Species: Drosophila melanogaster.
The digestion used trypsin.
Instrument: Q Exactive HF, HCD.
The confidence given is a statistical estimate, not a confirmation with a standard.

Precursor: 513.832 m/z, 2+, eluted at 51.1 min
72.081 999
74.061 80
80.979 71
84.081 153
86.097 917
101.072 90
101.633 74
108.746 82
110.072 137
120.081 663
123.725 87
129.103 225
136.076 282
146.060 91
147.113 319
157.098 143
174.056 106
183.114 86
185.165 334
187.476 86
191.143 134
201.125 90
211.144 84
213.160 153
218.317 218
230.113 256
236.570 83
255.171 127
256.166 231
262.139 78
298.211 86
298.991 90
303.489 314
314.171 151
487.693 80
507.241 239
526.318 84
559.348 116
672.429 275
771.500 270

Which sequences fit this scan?
VGVVLAEIVK - 99%

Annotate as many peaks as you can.
72.08  imm(V)
84.08  imm(K-NH3)
86.10  imm(L/I)
129.10  a2
147.11  y1
157.10  b2
185.17  internal-VL-CO
213.16  internal-VL
256.17  b3
314.17  internal-LAE
559.35  y5
672.43  y6
771.50  y7

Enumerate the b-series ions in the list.
b2 and b3.

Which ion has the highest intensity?
m/z 72.081 = imm(V); the immonium ion of valine.